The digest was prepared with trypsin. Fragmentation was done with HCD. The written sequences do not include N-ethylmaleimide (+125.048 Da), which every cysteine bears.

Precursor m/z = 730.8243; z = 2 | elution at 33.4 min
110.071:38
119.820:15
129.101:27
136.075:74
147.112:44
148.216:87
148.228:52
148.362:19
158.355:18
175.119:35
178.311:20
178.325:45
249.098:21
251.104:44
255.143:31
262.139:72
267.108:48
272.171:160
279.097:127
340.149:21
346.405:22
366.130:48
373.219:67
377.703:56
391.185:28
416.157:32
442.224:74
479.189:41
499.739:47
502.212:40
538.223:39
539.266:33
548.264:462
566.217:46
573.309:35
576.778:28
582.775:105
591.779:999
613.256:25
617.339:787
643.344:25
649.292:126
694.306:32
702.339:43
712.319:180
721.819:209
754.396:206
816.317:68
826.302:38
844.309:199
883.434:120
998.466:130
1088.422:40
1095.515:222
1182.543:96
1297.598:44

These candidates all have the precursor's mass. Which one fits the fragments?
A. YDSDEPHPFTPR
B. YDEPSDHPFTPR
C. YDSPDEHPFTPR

YDSPDEHPFTPR, candidate C. The b and y ion matches total 16 for A, 13 for B and 19 for C.

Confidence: 0.99
Fragment ions:
- 175.119: y1
- 272.171: y2
- 373.219: y3
- 617.339: y5
- 754.396: y6
- 377.703: y6^2
- 883.434: y7
- 442.224: y7^2
- 998.466: y8
- 499.739: y8^2
- 1095.515: y9
- 548.264: y9^2
- 1182.543: y10
- 591.779: y10^2
- 649.292: y11^2
- 279.097: b2
- 366.130: b3
- 844.309: b7
- 1088.422: b9
- 255.143: y2-NH3
- 582.775: y10-H2O^2
- 826.302: b7-H2O
- 251.104: a2
- 816.317: a7
- 721.819: prec-H2O^2
- 249.098: internal-EH-H2O
- 267.108: internal-EH
- 479.189: internal-PDEH
- 110.071: immonium H
- 136.075: immonium Y